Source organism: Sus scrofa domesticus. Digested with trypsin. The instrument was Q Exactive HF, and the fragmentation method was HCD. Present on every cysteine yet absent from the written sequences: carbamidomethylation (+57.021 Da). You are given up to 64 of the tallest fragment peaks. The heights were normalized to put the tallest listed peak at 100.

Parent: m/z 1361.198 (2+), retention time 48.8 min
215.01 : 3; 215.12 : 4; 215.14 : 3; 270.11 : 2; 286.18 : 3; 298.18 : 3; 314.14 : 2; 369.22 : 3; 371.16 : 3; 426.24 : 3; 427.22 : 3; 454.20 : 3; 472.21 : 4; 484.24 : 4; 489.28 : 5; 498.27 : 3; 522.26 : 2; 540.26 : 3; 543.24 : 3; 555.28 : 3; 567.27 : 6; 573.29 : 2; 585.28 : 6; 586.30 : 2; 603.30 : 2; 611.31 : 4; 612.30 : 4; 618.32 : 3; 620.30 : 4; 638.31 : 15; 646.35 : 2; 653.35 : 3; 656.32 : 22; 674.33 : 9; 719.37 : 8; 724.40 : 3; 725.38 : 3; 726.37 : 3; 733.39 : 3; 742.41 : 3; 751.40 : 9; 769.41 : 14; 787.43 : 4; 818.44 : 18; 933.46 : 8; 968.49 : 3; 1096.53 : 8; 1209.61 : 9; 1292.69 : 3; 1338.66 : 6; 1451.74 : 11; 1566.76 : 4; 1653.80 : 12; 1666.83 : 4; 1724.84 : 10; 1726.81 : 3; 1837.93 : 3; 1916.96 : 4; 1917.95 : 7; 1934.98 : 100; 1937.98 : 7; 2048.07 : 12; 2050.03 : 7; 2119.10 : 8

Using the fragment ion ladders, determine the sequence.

The uncharged mass of the precursor at m/z 1361.198 (2+) is 2720.381 Da.

Stepping through the y ions from the C-terminus, beginning from water plus a proton (19.018):
y 489.28: +470.26 = a gap (residues unknown)
y 618.32: +129.04 = E
y 719.37: +101.05 = T
y 818.44: +99.07 = V
y 933.46: +115.02 = D
y 1096.53: +163.07 = Y
y 1209.61: +113.08 = L/I
y 1338.66: +129.05 = E
y 1451.74: +113.08 = L/I
y 1566.76: +115.02 = D
y 1653.80: +87.04 = S
y 1724.84: +71.04 = A
y 1837.93: +113.09 = L/I
y 1934.98: +97.05 = P
y 2048.07: +113.09 = L/I
y 2119.10: +71.03 = A
Step from the final y ion to the whole peptide (MH+): 602.29 = a gap (residues unknown)

b ions read from the N-terminal end; the starting point is a proton (1.007):
b 603.30: +602.29 = a gap (residues unknown)
b 674.33: +71.03 = A
b 787.43: +113.10 = L/I

Reading, N- to C-terminus: {602.29}ALPLASDLELYDVTE{470.26} (unresolved stretches are given as masses). I and L are not distinguished.

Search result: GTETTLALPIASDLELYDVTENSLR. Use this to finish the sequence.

- GTETTL: calculated 602.291, observed 602.29
- NSLR: calculated 470.260, observed 470.26
The whole peptide comes to 2720.376 Da, against 2720.381 measured.

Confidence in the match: secure
Identified fragments: [(215.14, "internal-TL"), (270.11, "b3-H2O"), (286.18, "internal-TLA"), (369.22, "internal-PIAS"), (371.16, "b4-H2O"), (472.21, "b5-H2O"), (484.24, "internal-PIASD"), (489.28, "y4"), (585.28, "b6-H2O"), (603.30, "b6"), (618.32, "y5"), (646.35, "a7"), (656.32, "b7-H2O"), (674.33, "b7"), (719.37, "y6"), (726.37, "y12^2"), (769.41, "b8-H2O"), (787.43, "b8"), (818.44, "y7"), (933.46, "y8"), (1096.53, "y9"), (1209.61, "y10"), (1338.66, "y11"), (1451.74, "y12"), (1566.76, "y13"), (1653.80, "y14"), (1724.84, "y15"), (1837.93, "y16"), (1916.96, "y17-H2O"), (1917.95, "y17-NH3"), (1934.98, "y17"), (2048.07, "y18"), (2119.10, "y19")]